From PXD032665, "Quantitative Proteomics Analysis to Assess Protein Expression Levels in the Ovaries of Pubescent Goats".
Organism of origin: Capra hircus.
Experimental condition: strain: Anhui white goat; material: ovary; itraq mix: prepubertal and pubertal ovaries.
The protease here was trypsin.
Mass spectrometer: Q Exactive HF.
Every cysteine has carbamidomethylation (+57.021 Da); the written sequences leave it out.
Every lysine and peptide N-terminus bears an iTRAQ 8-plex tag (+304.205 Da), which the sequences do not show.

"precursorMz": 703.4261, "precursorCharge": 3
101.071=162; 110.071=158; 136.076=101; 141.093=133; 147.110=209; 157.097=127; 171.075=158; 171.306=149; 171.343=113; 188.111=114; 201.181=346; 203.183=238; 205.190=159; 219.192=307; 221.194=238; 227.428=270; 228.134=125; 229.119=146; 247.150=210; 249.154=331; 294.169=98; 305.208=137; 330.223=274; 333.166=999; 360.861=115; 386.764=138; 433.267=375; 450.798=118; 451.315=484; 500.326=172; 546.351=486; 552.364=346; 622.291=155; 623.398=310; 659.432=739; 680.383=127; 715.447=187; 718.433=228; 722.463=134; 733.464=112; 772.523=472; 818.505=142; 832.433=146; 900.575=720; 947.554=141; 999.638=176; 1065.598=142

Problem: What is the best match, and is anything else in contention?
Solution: {"QLLLINESIESIK": "99%"}

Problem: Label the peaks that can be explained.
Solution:
659.43	b3
546.35	b2
451.32	y1
772.52	b4
433.27	b1
999.64	b6
101.07	immonium Q
305.21	cleaved tag